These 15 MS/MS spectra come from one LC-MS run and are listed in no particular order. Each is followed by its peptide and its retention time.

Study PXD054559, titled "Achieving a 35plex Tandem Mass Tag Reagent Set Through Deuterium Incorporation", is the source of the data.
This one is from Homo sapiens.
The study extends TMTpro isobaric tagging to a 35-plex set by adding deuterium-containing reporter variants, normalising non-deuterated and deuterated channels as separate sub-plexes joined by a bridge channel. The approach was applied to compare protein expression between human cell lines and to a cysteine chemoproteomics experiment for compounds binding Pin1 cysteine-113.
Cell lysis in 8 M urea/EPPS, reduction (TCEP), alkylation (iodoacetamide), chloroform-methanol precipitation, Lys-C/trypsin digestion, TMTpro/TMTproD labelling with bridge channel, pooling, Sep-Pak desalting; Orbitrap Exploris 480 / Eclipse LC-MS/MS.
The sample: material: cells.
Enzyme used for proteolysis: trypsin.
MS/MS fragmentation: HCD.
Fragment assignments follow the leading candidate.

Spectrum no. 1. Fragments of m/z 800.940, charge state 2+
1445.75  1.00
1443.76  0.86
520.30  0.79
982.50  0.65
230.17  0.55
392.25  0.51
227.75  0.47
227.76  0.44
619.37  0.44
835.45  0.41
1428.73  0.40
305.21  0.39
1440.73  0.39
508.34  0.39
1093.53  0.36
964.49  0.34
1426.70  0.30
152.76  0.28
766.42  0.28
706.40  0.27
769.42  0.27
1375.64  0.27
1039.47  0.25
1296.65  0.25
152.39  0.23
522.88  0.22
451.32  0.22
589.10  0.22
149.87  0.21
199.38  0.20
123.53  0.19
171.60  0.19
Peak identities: 451.32 is y1 +K[+304.2071], 508.34 is y2 +G, 766.42 is y4 +EE, 982.50 is y6 +SE, 392.25 is b1 +[+304.2071]-S, 520.30 is b2 +Q, 619.37 is b3 +V, 706.40 is b4 +S, 835.45 is b5 +E, 964.49 is b6 +E, 1093.53 is b7 +E, 305.21 is intact tag
Rank 1: [+304.2071]-SQVSEEEGK[+304.2071]
Reliability: 99%
Not ruled out: none close
tR = 13.9 min

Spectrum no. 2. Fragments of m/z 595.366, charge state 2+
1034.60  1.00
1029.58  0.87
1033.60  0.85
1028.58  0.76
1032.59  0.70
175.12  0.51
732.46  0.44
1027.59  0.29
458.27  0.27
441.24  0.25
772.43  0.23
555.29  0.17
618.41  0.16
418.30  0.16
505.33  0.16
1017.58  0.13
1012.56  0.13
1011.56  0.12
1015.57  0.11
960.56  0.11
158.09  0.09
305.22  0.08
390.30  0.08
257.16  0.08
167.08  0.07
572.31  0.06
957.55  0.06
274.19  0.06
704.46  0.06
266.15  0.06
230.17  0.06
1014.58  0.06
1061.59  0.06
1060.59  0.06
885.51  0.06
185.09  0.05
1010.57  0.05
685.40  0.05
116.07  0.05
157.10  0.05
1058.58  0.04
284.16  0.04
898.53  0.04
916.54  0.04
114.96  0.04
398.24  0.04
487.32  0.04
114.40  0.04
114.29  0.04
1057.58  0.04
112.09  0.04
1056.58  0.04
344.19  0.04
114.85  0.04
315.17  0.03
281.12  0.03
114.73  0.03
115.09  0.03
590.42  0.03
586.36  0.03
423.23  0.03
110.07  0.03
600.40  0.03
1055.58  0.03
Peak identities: 175.12 is y1 +R, 274.19 is y2 +V, 458.27 is y4 +PS, 572.31 is y5 +N, 685.40 is y6 +L, 772.43 is y7 +S, 418.30 is b1 +[+304.2071]-I, 505.33 is b2 +S, 618.41 is b3 +L, 732.46 is b4 +N, 916.54 is b6 +PS, 158.09 is y1-NH3, 257.16 is y2-NH3, 344.19 is y3-NH3, 441.24 is y4-NH3, 555.29 is y5-NH3, 487.32 is b2-H2O, 600.40 is b3-H2O, 898.53 is b6-H2O, 390.30 is a1, 590.42 is a3, 704.46 is a4, 586.36 is prec-H2O^2, 266.15 is int. PSV-H2O, 284.16 is int. PSV, 315.17 is int. SLN, 112.09 is imm R-NH3, 305.22 is intact tag
Rank 1: [+304.2071]-ISLNPSVR
Reliability: 99%
Not ruled out: none close
tR = 35.5 min

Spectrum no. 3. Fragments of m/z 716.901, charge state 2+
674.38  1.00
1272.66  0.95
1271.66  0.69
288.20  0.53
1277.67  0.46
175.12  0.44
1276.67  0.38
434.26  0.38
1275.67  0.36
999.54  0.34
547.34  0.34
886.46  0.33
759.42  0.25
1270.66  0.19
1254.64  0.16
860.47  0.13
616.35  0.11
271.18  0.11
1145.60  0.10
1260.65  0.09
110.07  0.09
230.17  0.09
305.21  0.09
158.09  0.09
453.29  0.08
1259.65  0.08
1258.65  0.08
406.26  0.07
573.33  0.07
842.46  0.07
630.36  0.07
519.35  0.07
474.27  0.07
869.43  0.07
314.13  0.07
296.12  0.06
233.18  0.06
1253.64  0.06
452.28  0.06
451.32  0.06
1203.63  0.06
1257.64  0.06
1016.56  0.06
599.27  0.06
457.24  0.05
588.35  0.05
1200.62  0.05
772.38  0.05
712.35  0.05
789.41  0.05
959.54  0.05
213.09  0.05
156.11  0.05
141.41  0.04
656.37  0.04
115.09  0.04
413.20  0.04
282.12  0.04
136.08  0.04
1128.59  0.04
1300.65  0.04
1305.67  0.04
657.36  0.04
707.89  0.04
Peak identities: 175.12 is y1 +R, 288.20 is y2 +L, 474.27 is y4 +GE, 573.33 is y5 +V, 674.38 is y6 +T, 789.41 is y7 +D, 886.46 is y8 +P, 999.54 is y9 +L, 434.26 is b1 +[+304.2071]-E, 547.34 is b2 +L, 759.42 is b4 +PD, 860.47 is b5 +T, 959.54 is b6 +V, 1016.56 is b7 +G, 1145.60 is b8 +E, 158.09 is y1-NH3, 271.18 is y2-NH3, 457.24 is y4-NH3, 656.37 is y6-H2O, 657.36 is y6-NH3, 772.38 is y7-NH3, 869.43 is y8-NH3, 842.46 is b5-H2O, 406.26 is a1, 519.35 is a2, 707.89 is prec-H2O^2, 213.09 is int. PD, 296.12 is int. PDT-H2O, 314.13 is int. PDT, 413.20 is int. PDTV, 599.27 is int. PDTVGE, 305.21 is intact tag
Rank 1: [+304.2071]-ELPDTVGELR
Reliability: 99%
Not ruled out: none close
tR = 43.8 min

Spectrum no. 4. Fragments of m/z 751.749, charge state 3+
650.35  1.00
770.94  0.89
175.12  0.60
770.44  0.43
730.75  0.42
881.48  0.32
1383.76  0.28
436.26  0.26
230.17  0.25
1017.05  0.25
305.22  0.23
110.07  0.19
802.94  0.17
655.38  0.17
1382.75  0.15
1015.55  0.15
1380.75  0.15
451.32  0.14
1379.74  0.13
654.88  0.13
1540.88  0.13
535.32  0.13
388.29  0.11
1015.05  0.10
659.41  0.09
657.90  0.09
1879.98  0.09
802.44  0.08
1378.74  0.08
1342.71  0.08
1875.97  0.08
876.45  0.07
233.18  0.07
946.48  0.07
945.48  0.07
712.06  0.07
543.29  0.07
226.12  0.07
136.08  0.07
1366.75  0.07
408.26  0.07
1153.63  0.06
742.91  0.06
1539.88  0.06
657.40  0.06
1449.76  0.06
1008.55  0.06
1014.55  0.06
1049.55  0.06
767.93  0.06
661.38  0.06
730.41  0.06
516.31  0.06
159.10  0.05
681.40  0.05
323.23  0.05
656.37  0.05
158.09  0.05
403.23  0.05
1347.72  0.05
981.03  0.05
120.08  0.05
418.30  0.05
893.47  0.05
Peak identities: 175.12 is y1 +R, 403.23 is y3 +ID, 945.48 is y8, 802.44 is y11^2 +PEK[+304.2071], 436.26 is b1 +[+304.2071]-M, 535.32 is b2 +V, 650.35 is b3 +D, 876.45 is b5 +PE, 654.88 is b6^2 +K[+304.2071], 158.09 is y1-NH3, 543.29 is y5-CH4SO, 656.37 is y6-CH4SO, 881.48 is y8-CH4SO, 1539.88 is y11-CH4SO, 770.44 is y11-CH4SO^2, 408.26 is a1, 730.41 is prec-CH4SO^3, 659.41 is int. PEK[+304.2071], 305.22 is intact tag, 655.38 is b6^2 isotope, 946.48 is y8 isotope
Rank 1: [+304.2071]-MVDPEK[+304.2071]PQLGM[+15.9949]IDR
Reliability: 98%
Not ruled out: none close
tR = 48.8 min

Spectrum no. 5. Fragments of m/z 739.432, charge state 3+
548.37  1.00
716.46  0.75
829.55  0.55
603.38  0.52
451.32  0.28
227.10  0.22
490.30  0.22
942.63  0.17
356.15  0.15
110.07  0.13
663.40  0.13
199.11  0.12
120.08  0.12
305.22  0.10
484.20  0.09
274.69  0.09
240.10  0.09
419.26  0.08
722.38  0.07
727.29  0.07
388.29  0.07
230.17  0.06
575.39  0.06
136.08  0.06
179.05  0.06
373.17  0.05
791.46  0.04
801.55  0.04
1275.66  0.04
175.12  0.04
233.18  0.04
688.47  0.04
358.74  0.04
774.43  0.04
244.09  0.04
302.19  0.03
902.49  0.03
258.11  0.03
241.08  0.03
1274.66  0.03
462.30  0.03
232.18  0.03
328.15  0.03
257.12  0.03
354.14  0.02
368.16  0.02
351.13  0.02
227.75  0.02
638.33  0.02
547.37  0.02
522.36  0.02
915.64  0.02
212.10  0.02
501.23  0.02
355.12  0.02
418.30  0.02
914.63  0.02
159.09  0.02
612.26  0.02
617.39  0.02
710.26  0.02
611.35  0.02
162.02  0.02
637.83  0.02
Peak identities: 451.32 is y1 +K[+304.2071], 548.37 is y2 +P, 274.69 is y2^2, 663.40 is y3 +D, 791.46 is y4 +Q, 1274.66 is y8, 637.83 is y8^2, 419.26 is b1 +[+304.2071]-N, 490.30 is b2 +A, 603.38 is b3 +L, 716.46 is b4 +L, 829.55 is b5 +L, 942.63 is b6 +L, 774.43 is y4-NH3, 902.49 is y5-NH3, 462.30 is a2, 575.39 is a3, 688.47 is a4, 801.55 is a5, 914.63 is a6, 199.11 is int. PE-CO, 227.10 is int. PE, 240.10 is int. EQ-H2O, 244.09 is int. QD, 257.12 is int. QQ, 258.11 is int. EQ, 356.15 is int. PEE, 484.20 is int. PEEQ, 727.29 is int. PEEQQD, 305.22 is intact tag, 638.33 is y8^2 isotope, 915.64 is a6 isotope, 1275.66 is y8 isotope
Rank 1: [+304.2071]-NALLLLPEEQQDPK[+304.2071]
Reliability: 99%
Not ruled out: none close
tR = 72.9 min

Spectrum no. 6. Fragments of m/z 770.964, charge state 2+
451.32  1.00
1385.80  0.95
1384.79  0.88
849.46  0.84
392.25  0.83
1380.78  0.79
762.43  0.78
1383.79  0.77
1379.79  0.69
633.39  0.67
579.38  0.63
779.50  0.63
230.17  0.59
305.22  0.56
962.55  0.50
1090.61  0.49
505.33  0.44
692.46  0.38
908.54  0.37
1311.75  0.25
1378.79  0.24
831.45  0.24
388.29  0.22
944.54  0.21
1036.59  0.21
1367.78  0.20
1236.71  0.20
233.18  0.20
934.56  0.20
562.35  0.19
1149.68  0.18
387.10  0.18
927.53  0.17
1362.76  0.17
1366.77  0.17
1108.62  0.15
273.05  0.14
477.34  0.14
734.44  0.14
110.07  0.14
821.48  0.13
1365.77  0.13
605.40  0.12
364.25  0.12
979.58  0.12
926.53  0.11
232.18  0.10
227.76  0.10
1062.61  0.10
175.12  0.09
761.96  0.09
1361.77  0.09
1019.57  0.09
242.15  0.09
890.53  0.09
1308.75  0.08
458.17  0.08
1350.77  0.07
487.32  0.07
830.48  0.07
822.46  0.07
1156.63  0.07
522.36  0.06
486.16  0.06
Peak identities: 451.32 is y1 +K[+304.2071], 579.38 is y2 +Q, 692.46 is y3 +L, 779.50 is y4 +S, 908.54 is y5 +E, 1036.59 is y6 +Q, 1149.68 is y7 +L, 392.25 is b1 +[+304.2071]-S, 505.33 is b2 +L, 633.39 is b3 +Q, 762.43 is b4 +E, 849.46 is b5 +S, 962.55 is b6 +L, 1090.61 is b7 +Q, 562.35 is y2-NH3, 890.53 is y5-H2O, 1019.57 is y6-NH3, 487.32 is b2-H2O, 831.45 is b5-H2O, 944.54 is b6-H2O, 364.25 is a1, 477.34 is a2, 605.40 is a3, 734.44 is a4, 821.48 is a5, 934.56 is a6, 1062.61 is a7, 761.96 is prec-H2O^2, 242.15 is int. LQ, 305.22 is intact tag
Rank 1: [+304.2071]-SLQESLQK[+304.2071]
Reliability: 99%
Not ruled out: none close
tR = 34.6 min

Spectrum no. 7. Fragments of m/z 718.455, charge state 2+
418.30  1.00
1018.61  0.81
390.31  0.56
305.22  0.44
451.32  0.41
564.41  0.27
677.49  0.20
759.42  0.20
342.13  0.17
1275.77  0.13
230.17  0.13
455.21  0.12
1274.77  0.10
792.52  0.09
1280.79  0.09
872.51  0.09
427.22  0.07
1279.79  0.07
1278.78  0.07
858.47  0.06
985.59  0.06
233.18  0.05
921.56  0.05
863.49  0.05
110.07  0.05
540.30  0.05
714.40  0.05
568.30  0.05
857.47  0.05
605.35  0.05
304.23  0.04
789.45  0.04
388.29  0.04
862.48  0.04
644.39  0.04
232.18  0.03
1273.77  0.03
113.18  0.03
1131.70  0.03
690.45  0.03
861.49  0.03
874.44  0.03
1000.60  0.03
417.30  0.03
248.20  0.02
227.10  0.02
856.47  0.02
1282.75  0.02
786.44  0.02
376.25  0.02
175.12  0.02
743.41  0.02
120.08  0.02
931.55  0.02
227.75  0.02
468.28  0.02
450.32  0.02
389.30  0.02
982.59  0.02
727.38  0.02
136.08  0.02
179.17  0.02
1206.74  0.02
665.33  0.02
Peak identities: 451.32 is y1 +K[+304.2071], 564.41 is y2 +L, 677.49 is y3 +I, 792.52 is y4 +D, 921.56 is y5 +E, 1018.61 is y6 +P, 418.30 is b1 +[+304.2071]-I, 644.39 is b3 +PE, 759.42 is b4 +D, 872.51 is b5 +I, 985.59 is b6 +L, 1000.60 is y6-H2O, 390.31 is a1, 227.10 is int. PE, 342.13 is int. PED, 455.21 is int. PEDI, 568.30 is int. PEDIL, 305.22 is intact tag
Rank 1: [+304.2071]-IPEDILK[+304.2071]
Reliability: 99%
Not ruled out: none close
tR = 64.9 min

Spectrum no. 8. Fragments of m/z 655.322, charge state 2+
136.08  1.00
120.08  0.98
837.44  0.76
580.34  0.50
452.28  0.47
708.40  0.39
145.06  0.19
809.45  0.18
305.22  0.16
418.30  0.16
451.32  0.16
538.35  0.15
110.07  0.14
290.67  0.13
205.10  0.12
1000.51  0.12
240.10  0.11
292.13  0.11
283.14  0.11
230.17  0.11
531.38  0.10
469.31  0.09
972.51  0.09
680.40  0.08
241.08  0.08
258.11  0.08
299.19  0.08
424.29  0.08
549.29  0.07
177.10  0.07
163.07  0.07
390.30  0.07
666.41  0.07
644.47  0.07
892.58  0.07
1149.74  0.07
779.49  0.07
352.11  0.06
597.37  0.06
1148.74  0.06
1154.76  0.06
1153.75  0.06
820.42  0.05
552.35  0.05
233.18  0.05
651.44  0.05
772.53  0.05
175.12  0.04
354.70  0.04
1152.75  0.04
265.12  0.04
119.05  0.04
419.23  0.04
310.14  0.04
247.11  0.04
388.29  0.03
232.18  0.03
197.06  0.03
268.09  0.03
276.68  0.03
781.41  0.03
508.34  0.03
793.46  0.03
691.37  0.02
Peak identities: 163.07 is y2 +GS, 310.14 is y3 +F, 452.28 is b1 +[+304.2071]-F, 580.34 is b2 +Q, 708.40 is b3 +Q, 837.44 is b4 +E, 1000.51 is b5 +Y, 145.06 is y2-H2O, 292.13 is y3-H2O, 691.37 is b3-NH3, 820.42 is b4-NH3, 424.29 is a1, 552.35 is a2, 680.40 is a3, 809.45 is a4, 972.51 is a5, 177.10 is int. FG-CO, 205.10 is int. FG, 240.10 is int. QE-H2O, 258.11 is int. QE, 120.08 is imm F, 136.08 is imm Y, 305.22 is intact tag
Rank 1: [+304.2071]-FQQEYFGS
Reliability: 98%
Not ruled out: none close
tR = 50.3 min

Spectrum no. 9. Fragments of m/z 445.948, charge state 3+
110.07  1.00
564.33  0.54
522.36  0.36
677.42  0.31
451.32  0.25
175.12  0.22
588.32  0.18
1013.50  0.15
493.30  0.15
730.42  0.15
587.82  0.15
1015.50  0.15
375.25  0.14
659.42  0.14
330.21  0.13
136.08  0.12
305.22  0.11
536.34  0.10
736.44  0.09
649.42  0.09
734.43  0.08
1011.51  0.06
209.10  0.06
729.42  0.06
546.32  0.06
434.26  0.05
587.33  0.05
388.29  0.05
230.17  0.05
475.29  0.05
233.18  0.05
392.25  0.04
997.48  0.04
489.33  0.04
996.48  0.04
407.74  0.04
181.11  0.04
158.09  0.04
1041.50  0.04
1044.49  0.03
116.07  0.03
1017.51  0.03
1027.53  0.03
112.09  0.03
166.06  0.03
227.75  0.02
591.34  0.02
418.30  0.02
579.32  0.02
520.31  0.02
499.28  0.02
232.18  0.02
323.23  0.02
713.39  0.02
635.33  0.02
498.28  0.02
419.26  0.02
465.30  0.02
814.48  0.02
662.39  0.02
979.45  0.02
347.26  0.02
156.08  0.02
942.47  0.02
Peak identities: 451.32 is y1 +K[+304.2071], 522.36 is y2 +A, 659.42 is y3 +H, 330.21 is y3^2, 392.25 is b1 +[+304.2071]-S, 493.30 is b2 +T, 564.33 is b3 +A, 677.42 is b4 +I, 814.48 is b5 +H, 407.74 is b5^2, 475.29 is b2-H2O, 546.32 is b3-H2O, 434.26 is b6-H2O^2, 465.30 is a2, 536.34 is a3, 649.42 is a4, 181.11 is int. HA-CO, 209.10 is int. HA, 110.07 is imm H, 305.22 is intact tag
Rank 1: [+304.2071]-STAIHAK[+304.2071]
Reliability: 99%
Not ruled out: none close
tR = 14.8 min

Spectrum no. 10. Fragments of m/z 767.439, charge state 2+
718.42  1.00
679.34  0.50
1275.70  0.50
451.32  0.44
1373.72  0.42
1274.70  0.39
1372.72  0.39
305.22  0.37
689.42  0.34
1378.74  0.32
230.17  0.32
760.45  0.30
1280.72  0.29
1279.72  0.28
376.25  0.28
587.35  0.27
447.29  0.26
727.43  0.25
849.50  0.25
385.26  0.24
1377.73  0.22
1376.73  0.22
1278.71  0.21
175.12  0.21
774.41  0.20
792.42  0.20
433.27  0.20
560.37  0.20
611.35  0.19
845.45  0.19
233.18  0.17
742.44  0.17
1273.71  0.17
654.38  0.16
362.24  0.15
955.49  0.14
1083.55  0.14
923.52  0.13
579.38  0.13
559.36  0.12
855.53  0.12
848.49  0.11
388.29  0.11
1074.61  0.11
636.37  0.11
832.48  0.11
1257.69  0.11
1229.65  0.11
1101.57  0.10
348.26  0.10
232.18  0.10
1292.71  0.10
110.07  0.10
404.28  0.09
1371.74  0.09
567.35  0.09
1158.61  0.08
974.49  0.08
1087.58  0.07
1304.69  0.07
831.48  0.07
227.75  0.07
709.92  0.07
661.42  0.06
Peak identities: 451.32 is y1 +K[+304.2071], 611.35 is y2 +C[+57.0215], 774.41 is y3 +Y, 845.45 is y4 +A, 974.49 is y5 +E, 1087.58 is y6 +L, 1158.61 is y7 +A, 376.25 is b1 +[+304.2071]-A, 447.29 is b2 +A, 560.37 is b3 +L, 689.42 is b4 +E, 760.45 is b5 +A, 923.52 is b6 +Y, 1083.55 is b7 +C[+57.0215], 742.44 is b5-H2O, 348.26 is a1, 661.42 is a4, 305.22 is intact tag
Rank 1: [+304.2071]-AALEAYC[+57.0215]K[+304.2071]
Reliability: 90%
Not ruled out: none close
tR = 34.9 min

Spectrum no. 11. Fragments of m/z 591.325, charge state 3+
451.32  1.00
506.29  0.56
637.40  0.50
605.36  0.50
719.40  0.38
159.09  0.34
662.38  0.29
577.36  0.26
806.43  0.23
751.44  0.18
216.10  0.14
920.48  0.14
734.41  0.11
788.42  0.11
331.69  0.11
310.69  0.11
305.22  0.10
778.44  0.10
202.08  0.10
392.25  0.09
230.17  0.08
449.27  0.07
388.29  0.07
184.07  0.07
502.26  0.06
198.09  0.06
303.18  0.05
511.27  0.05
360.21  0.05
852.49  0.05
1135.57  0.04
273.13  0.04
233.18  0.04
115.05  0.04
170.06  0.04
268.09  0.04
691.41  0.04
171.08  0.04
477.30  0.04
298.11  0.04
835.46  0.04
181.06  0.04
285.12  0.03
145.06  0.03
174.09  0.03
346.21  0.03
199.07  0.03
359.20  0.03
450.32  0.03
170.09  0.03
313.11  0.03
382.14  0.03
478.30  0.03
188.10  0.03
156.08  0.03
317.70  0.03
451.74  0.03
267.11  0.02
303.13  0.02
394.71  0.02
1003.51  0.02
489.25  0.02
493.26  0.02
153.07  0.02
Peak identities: 451.32 is y1 +K[+304.2071], 637.40 is y2 +W, 751.44 is y3 +N, 852.49 is y4 +T, 392.25 is b1 +[+304.2071]-S, 449.27 is b2 +G, 506.29 is b3 +G, 605.36 is b4 +V, 662.38 is b5 +G, 719.40 is b6 +G, 806.43 is b7 +S, 920.48 is b8 +N, 1135.57 is b10 +TN, 310.69 is y2-NH3^2, 734.41 is y3-NH3, 835.46 is y4-NH3, 788.42 is b7-H2O, 1003.51 is b9-H2O, 478.30 is a3, 577.36 is a4, 691.41 is a6, 778.44 is a7, 115.05 is int. GG, 145.06 is int. GS, 174.09 is int. SN-CO, 184.07 is int. SN-H2O, 188.10 is int. NT-CO, 198.09 is int. NT-H2O, 202.08 is int. SN, 216.10 is int. NT, 285.12 is int. SNT-H2O, 303.13 is int. SNT, 159.09 is imm W, 305.22 is intact tag
Rank 1: [+304.2071]-SGGVGGSNTNWK[+304.2071]
Reliability: 99%
Not ruled out: none close
tR = 26.1 min

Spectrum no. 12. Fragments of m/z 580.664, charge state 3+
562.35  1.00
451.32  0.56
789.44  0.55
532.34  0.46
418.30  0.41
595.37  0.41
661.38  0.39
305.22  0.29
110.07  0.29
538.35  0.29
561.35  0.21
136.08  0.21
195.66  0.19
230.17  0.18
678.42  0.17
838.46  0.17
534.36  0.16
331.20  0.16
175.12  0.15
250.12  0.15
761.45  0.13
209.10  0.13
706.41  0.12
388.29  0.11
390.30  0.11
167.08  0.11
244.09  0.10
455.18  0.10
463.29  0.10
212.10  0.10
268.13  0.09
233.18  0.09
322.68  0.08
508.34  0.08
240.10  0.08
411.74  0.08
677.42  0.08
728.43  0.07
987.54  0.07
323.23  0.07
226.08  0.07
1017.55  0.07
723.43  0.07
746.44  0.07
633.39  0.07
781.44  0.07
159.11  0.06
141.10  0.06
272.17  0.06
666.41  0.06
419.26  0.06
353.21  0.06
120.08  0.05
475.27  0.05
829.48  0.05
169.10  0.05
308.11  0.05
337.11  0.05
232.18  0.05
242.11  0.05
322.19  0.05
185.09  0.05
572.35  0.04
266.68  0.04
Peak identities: 451.32 is y1 +K[+304.2071], 538.35 is y2 +S, 595.37 is y3 +G, 723.43 is y4 +Q, 838.46 is y5 +D, 418.30 is b1 +[+304.2071]-I, 532.34 is b2 +N, 661.38 is b3 +E, 789.44 is b4 +Q, 1017.55 is b6 +ID, 706.41 is y4-NH3, 353.21 is y4-H2O^2, 390.30 is a1, 633.39 is a3, 761.45 is a4, 305.22 is intact tag
Rank 1: [+304.2071]-INEQIDQGSK[+304.2071]
Reliability: 99%
Not ruled out: none close
tR = 28.0 min

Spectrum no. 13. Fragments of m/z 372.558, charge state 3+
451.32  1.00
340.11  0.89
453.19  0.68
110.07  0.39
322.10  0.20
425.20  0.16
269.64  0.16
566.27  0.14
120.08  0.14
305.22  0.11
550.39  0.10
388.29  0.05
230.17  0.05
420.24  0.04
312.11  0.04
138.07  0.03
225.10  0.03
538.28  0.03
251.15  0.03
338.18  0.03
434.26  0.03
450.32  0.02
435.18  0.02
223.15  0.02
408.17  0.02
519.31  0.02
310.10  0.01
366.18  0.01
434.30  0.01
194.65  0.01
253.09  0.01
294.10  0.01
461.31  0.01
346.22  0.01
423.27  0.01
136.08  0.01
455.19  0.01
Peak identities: 451.32 is y1 +K[+304.2071], 550.39 is y2 +V, 453.19 is b4, 566.27 is b5 +L, 434.30 is y1-NH3, 435.18 is b4-H2O, 425.20 is a4, 538.28 is a5, 223.15 is int. HL-CO, 251.15 is int. HL, 110.07 is imm H, 305.22 is intact tag
Rank 1: [+42.0106]-MAAHLVK[+304.2071]
Reliability: 90%
Not ruled out: none close
tR = 31.5 min

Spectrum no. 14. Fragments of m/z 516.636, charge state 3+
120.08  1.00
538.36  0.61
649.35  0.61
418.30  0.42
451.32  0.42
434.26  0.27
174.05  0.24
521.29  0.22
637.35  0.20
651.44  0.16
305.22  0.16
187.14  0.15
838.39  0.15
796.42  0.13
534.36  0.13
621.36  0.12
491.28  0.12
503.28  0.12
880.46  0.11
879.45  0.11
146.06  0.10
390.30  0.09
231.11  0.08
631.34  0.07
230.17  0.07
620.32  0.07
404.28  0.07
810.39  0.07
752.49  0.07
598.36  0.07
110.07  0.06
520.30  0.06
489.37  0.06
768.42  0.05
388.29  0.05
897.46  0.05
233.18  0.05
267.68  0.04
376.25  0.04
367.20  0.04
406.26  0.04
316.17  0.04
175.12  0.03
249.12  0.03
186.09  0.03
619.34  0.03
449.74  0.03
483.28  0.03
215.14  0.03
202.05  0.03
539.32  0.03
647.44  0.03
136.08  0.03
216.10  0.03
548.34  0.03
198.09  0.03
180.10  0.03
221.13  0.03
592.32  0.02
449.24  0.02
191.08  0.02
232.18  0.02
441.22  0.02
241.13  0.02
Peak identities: 451.32 is y1 +K[+304.2071], 538.36 is y2 +S, 651.44 is y3 +L, 752.49 is y4 +T, 434.26 is b1 +[+304.2071]-E, 521.29 is b2 +S, 649.35 is b3 +Q, 796.42 is b4 +F, 897.46 is b5 +T, 503.28 is b2-H2O, 631.34 is b3-H2O, 879.45 is b5-H2O, 406.26 is a1, 621.36 is a3, 768.42 is a4, 187.14 is int. TL-CO, 198.09 is int. SQ-H2O, 215.14 is int. TL, 216.10 is int. SQ, 221.13 is int. FT-CO, 231.11 is int. FT-H2O, 249.12 is int. FT, 120.08 is imm F, 305.22 is intact tag, 880.46 is b5-H2O isotope
Rank 1: [+304.2071]-ESQFTLSK[+304.2071]
Reliability: 99%
Not ruled out: none close
tR = 39.9 min

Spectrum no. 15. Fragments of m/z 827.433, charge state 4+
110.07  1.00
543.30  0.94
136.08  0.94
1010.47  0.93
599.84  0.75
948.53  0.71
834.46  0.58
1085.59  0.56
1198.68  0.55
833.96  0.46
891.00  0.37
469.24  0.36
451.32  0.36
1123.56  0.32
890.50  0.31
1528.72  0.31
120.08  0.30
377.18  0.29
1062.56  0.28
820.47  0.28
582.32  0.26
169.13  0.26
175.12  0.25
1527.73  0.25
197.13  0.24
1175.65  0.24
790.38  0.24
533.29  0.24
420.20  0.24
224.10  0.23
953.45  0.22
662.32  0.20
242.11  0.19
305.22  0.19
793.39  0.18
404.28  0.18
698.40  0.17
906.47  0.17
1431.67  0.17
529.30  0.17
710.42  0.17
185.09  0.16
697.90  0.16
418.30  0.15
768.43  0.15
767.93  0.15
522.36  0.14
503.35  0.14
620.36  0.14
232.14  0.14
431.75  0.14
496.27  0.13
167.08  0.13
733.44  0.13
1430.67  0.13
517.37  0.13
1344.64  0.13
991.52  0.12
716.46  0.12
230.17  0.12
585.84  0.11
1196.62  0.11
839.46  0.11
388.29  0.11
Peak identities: 175.12 is y1 +R, 232.14 is y2 +G, 420.20 is y4 +GM, 533.29 is y5 +L, 662.32 is y6 +E, 790.38 is y7 +Q, 953.45 is y8 +Y, 1010.47 is y9 +G, 1123.56 is y10 +L, 1430.67 is y13 +SGY, 1527.73 is y14 +P, 404.28 is b1 +[+304.2071]-V, 503.35 is b2 +V, 820.47 is b5 +TSE, 948.53 is b6 +Q, 1085.59 is b7 +H, 543.30 is b7^2, 1198.68 is b8 +I, 599.84 is b8^2, 697.90 is b10^2 +PV, 833.96 is b13^2 +SAN, 890.50 is b14^2 +L, 767.93 is b12-H2O^2, 167.08 is int. PS-H2O, 169.13 is int. PV-CO, 185.09 is int. PS, 197.13 is int. PV, 224.10 is int. PSG-H2O, 242.11 is int. PSG, 469.24 is int. PVSAN, 582.32 is int. PVSANL, 110.07 is imm H, 136.08 is imm Y, 305.22 is intact tag, 698.40 is b10^2 isotope, 768.43 is b12-H2O^2 isotope, 834.46 is b13^2 isotope, 891.00 is b14^2 isotope, 1431.67 is y13 isotope, 1528.72 is y14 isotope
Rank 1: [+304.2071]-VVTSEQHIPVSANLPSGYLGYQELGMGR
Reliability: 99%
Not ruled out: none close
tR = 77.7 min